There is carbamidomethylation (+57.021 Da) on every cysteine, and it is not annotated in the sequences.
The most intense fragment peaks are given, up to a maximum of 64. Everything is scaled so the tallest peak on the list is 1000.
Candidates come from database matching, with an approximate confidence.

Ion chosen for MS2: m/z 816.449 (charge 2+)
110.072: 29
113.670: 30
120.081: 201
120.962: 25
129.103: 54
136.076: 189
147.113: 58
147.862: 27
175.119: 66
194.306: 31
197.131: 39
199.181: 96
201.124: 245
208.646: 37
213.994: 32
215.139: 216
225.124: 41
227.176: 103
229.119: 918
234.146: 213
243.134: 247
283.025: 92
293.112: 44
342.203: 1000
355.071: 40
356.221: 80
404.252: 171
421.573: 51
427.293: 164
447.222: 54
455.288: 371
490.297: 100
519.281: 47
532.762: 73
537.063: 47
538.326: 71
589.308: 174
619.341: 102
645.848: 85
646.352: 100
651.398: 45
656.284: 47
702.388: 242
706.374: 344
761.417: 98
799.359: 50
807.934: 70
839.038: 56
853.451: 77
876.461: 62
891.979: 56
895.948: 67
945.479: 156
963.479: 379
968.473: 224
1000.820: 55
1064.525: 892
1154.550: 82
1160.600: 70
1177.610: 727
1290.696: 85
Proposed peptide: VELLLTSDNKDGLSK
Probability: 99%
Modified residues: none | Chemical formula: C70H122N18O26 | Bond coverage: 10 of 14 | Protein's organism: Homo sapiens | Neutral mass: 1630.883 Da | Stretches of unproven order: V1-E2, S7-D8, N9-K10, G12-L13
What each peak is:
- y1-H2O, 129.103
- y1, 147.113
- internal LL-CO, 199.181
- a2, 201.124
- internal LT, 215.139
- internal EL-H2O, 225.124
- internal LL, 227.176
- b2, 229.119
- y2, 234.146
- internal EL, 243.134
- b3, 342.203
- internal ELL, 356.221
- y4, 404.252
- a4, 427.293
- b4, 455.288
- y5, 519.281
- y10^2, 532.762
- y11^2, 589.308
- y12^2, 645.848
- y12^2+i, 646.352
- y13^2, 702.388
- y7, 761.417
- precursor-NH3^2, 807.934
- y9, 963.479
- y10, 1064.525
- y11, 1177.610
- y12, 1290.696

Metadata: Sample origin: Homo sapiens. The spectra were recorded with HCD fragmentation.